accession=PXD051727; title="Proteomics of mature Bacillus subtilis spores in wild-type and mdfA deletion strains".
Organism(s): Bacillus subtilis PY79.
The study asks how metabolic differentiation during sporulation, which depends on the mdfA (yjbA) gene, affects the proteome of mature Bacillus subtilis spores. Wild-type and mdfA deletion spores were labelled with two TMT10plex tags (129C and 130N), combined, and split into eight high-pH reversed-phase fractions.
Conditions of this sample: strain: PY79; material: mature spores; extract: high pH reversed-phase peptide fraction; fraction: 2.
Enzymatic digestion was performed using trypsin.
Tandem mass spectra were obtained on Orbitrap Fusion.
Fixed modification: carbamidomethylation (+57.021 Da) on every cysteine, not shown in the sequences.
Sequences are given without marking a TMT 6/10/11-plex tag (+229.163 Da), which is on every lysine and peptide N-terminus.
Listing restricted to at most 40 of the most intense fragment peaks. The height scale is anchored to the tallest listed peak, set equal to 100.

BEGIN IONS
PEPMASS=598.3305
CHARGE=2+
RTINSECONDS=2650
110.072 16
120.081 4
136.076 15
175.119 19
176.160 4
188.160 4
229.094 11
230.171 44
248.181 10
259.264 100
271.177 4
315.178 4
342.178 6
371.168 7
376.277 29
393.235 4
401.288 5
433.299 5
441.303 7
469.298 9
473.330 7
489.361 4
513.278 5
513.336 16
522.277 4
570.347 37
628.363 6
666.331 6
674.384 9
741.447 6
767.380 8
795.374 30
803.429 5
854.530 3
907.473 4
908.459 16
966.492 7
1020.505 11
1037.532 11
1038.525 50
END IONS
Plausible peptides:
- YEGSELLR	99%
Calculated monoisotopic mass: 1194.6447 Da
Precursor mass error: +1.4 ppm
Intensity explained: 31%
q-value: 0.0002
Precursor neutral mass: 1194.646 Da
Peak annotations: 230.171 is tag ion; 795.374 is b5; 175.119 is y1; 908.459 is b6; 136.076 is imm(Y); 674.384 is y6; 767.380 is a5; 666.331 is b4; 803.429 is y7; 401.288 is y3; 522.277 is b2; 393.235 is b1; 271.177 is y2-NH3